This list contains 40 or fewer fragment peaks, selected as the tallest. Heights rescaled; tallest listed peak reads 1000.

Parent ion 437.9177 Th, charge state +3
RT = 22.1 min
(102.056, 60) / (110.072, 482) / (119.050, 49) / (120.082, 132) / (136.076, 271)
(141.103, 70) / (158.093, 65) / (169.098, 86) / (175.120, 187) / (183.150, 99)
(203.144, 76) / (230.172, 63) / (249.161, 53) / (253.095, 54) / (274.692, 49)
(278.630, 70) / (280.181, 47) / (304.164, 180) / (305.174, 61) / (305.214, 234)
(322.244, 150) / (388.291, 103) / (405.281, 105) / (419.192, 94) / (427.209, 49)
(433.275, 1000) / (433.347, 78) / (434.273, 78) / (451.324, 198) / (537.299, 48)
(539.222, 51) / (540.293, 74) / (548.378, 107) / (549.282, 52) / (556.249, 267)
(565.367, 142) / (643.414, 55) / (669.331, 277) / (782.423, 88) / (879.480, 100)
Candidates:
1. (tmtpro)-QPLLHDRE: firm, 99%
Mods: a TMTpro tag on the N-terminus | Calculated mass: 1310.7267 Da | Error: +3.4 ppm | Explained intensity: 52% | Cleavages seen: 6 of 7 | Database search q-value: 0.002 | Source protein: Lysosomal membrane ascorbate-dependent ferrireductase CYB561A3 (Cyb561a3, Q6P1H1) | Position in protein: 235-242 | Precursor neutral mass: 1310.731 Da | Order not shown by the fragments: R7-E8
Annotated peaks: 304.164 [y2]; 419.192 [y3]; 556.249 [y4]; 278.630 [y4++]; 669.331 [y5]; 782.423 [y6]; 879.480 [y7]; 433.275 [b1]; 643.414 [b3]; 539.222 [y4-NH3]; 405.281 [a1]; 253.095 [internal HD]; 102.056 [immonium E]; 110.072 [immonium H]

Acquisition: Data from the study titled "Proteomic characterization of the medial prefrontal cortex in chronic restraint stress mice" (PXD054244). Source species: Mus musculus. Sample details: material: medial prefrontal cortex. Digestion was done with trypsin. Instrument: Orbitrap Fusion Lumos.